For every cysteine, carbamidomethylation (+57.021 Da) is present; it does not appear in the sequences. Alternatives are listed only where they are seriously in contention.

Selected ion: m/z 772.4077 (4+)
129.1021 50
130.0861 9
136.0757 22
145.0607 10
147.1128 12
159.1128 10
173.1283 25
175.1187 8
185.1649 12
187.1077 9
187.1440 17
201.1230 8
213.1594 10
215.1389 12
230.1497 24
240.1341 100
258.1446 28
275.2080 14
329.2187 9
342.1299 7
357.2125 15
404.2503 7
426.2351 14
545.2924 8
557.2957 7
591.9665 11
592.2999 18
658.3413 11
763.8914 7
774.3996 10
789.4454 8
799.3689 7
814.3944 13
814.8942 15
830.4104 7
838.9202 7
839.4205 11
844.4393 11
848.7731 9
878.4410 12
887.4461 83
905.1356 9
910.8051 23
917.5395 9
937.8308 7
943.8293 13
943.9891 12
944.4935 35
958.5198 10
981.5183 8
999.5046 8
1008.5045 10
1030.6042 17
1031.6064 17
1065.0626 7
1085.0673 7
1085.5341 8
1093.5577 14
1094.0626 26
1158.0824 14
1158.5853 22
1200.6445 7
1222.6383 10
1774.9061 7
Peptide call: [Carbamyl]-TLVSVTKEGLELPEDEEEKKKQEEKK
Posterior probability: 99%
Elemental formula: C132H224N34O50
Theoretical neutral mass: 3085.6031 Da
Precursor mass error: -0.4 ppm
Explained intensity: 75%
Protein match: Heat shock protein HSP 90-alpha (HSP90AA1, P07900)
Position in protein: 540-565
Observed mass: 3085.602 Da
Stretches of unproven order: S4-V5, T6-K7, D15-K19, K21-E23
Assignments: 129.1021: y1-H2O, 130.0861: y1-NH3, 145.0607: b1, 147.1128: y1, 159.1128: VS-CO internal, 173.1283: VT-CO internal, 185.1649: LV-CO internal, 187.1077: VS internal, 201.1230: VT internal, 213.1594: LV internal, 230.1497: a2, 240.1341: b2-H2O, 258.1446: b2, 275.2080: y2, 329.2187: a3, 342.1299: PED internal, 357.2125: b3, 404.2503: y3, 426.2351: b4-H2O, 591.9665: y14^3, 592.2999: y14^3 M+1, 774.3996: y12^2, 789.4454: y6, 830.4104: y13-NH3^2, 838.9202: y13^2, 839.4205: y13^2 M+1, 848.7731: y21^3, 878.4410: y14-H2O^2, 887.4461: y14^2, 910.8051: y23^3, 917.5395: y7, 943.8293: y24^3, 943.9891: y15^2, 958.5198: b9, 981.5183: y25^3, 999.5046: y16-H2O^2, 1008.5045: y16^2, 1085.5341: b19^2, 1093.5577: y18^2, 1094.0626: y18^2 M+1, 1158.0824: y19^2, 1158.5853: y19^2 M+1, 1200.6445: b11

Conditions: Derived from Homo sapiens. Sample details: clinical group: histologically normal; time: fetal; material: ovary; extract: basic reversed-phase peptide fractionation; method: basic reversed-phase fractionation, LTQ Orbitrap Elite; fraction: 02. The peptides result from digestion with trypsin. Dissociation method: HCD.